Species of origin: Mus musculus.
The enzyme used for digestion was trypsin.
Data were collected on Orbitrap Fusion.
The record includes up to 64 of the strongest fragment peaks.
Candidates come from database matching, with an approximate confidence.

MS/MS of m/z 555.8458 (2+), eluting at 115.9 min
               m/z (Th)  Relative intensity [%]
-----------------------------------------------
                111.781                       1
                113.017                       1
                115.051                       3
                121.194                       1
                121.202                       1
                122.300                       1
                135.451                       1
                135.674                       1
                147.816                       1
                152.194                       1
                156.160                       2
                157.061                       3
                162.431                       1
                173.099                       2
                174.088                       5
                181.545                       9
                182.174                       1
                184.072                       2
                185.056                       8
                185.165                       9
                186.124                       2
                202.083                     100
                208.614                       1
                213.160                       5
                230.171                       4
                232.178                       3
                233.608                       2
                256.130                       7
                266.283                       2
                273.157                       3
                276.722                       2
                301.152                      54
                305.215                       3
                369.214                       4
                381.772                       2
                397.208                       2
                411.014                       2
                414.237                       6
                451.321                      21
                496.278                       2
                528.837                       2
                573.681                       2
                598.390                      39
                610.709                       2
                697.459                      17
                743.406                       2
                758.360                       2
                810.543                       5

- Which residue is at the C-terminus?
  Lysine [K].

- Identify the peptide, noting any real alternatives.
  SNVLVFK[+304.2071]
Estimated confidence: 98%
Alternative assignments: n/a

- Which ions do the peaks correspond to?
  a2 = 174.088, b2-H2O = 184.072, b2-NH3 = 185.056, internal VL-CO = 185.165, b2 = 202.083, internal VL = 213.160, a3 = 273.157, b3 = 301.152, tag ion = 305.215, b4-NH3 = 397.208, b4 = 414.237, y1 = 451.321, b5-NH3 = 496.278, y2 = 598.390, y3 = 697.459, y4 = 810.543